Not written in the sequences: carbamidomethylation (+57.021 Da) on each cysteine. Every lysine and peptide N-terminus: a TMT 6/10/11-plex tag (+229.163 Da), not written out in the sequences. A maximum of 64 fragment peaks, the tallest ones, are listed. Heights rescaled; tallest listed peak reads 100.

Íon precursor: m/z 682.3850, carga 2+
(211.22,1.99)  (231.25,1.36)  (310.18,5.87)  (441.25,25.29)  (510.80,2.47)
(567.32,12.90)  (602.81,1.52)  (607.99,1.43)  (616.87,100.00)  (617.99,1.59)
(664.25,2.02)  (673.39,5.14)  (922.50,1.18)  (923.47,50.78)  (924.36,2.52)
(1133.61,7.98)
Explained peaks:
m/z 231.25: y2 +VL
m/z 441.25: y4 +PL
m/z 923.47: b6
m/z 1133.61: b8 +PL
m/z 673.39: precursor-H2O^2
m/z 924.36: b6 iso1
Hits: {"TYNTDVPLVL": 0.90}
Mods: only the fixed ones | Formula: C60[13C]4H103N12[15N]O19 | Calculated mass: 1362.7598 Da | Explained intensity: 42% | Backbone bonds with an ion: 2 of 9 | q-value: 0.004 | Protein's organism: Rattus norvegicus | Precursor neutral mass: 1362.755 Da | Termini: one end was not made by the enzyme | Residues whose order the peaks leave open: T1-V6, P7-L8, V9-L10

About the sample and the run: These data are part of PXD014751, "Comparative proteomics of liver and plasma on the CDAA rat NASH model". The sample is from Rattus norvegicus. Protease: trypsin. Fragmentation: CID; instrument: Orbitrap Fusion Lumos. Fragment m/z values are accurate only to about 0.5.